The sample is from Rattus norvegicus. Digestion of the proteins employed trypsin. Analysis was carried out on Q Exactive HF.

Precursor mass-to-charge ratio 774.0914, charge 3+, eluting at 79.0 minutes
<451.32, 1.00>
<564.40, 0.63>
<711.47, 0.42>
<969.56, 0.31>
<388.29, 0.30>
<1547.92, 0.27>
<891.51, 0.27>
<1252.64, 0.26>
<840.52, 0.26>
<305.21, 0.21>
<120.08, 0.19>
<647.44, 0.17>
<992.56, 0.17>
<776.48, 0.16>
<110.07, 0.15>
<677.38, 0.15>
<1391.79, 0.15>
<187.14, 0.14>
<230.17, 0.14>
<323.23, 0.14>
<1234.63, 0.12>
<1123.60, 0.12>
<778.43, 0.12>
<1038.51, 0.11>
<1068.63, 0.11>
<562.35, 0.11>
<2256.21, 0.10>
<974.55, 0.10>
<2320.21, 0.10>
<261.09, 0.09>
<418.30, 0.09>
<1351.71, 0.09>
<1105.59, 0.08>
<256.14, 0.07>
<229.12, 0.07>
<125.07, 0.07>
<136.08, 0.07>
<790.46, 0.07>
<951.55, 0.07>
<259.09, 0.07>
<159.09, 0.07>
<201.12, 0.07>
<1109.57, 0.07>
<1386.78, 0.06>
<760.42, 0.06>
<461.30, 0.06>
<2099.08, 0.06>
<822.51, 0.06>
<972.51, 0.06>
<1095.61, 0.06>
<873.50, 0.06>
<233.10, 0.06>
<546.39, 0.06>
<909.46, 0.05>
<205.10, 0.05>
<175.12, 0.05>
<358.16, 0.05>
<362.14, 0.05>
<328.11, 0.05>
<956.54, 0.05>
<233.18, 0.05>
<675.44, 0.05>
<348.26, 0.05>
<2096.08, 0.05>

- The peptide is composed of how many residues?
  It has 14 residues.

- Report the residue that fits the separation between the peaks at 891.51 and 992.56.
  The difference is 101.05, which corresponds to threonine (T), residue mass 101.05.

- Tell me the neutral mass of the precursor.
  2319.252 Da, i.e. (m/z − 1.00728) × 3.

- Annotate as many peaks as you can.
  y(1) +K(+304.21) at 451.32, y(2) +L at 564.40, y(3) +F at 711.47, y(4) +E at 840.52, y(5) +E at 969.56, y(6) +V at 1068.63, b(3) +TLK(+304.21) at 647.44, b(4) +E at 776.48, b(5) +D at 891.51, b(6) +T at 992.56, b(7) +M at 1123.60, b(8) +E at 1252.64, b(9) +V at 1351.71, y(2)-H2O at 546.39, y(4)-H2O at 822.51, y(5)-H2O at 951.55, b(5)-H2O at 873.50, b(6)-H2O at 974.55, b(7)-H2O at 1105.59, b(8)-H2O at 1234.63, a(2) at 187.14, a(7) at 1095.61, internal-EV-CO at 201.12, internal-TM-CO at 205.10, internal-EV at 229.12, internal-TM at 233.10, internal-EE at 259.09, internal-ME at 261.09, internal-EVE at 358.16, internal-TME at 362.14, internal-K(+304.21)E at 562.35, internal-LK(+304.21)E at 675.44, internal-K(+304.21)ED at 677.38, internal-K(+304.21)EDT at 778.43, internal-LK(+304.21)ED at 790.46, F immonium at 120.08, tag ion at 305.21

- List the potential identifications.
  1) TLK(+304.21)EDTMEVEEFLK(+304.21) (confident, 99%)

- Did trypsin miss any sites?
  1; cleavage was missed after K3.